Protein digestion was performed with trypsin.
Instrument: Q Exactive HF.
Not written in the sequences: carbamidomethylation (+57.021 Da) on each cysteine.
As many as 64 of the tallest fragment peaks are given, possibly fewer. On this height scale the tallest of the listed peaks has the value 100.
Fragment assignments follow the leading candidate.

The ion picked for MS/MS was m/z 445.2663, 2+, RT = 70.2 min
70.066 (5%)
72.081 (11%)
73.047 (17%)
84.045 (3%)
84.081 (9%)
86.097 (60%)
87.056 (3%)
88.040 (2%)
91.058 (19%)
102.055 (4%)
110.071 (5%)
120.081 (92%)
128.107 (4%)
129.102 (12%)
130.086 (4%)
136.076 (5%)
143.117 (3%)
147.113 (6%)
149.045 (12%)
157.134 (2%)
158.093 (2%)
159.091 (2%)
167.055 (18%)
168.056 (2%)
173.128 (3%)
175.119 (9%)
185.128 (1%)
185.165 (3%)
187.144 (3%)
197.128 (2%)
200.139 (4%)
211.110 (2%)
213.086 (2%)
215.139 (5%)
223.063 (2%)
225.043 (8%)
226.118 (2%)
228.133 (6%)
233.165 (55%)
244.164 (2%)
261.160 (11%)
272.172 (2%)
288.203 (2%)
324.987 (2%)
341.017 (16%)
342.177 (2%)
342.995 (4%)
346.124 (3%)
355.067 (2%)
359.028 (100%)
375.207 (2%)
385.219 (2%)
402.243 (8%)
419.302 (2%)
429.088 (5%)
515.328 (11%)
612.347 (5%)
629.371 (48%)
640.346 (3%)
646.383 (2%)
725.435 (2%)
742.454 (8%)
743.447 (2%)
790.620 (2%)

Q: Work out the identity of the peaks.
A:
y1 175.119
y2 288.203
y3 402.243
y4 515.328
y5 629.371
y6 742.454
b2 261.160
b3 375.207
y1-17 158.093
y3-17 385.219
y5-17 612.347
y6-17 725.435
a2 233.165
internal LN-28 200.139
internal LN 228.133
internal NLN 342.177
imm L/I 86.097
imm N 87.056
imm F 120.081

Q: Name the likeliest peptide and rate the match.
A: FLNLNLR, confident

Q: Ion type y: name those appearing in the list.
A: y1, y2, y3, y4, y5 and y6.

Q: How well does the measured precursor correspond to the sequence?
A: The theoretical value, m/z 445.2663, yields a relative error of -0.1 ppm.

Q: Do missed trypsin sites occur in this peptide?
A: Zero missed sites.

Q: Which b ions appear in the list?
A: b2 and b3.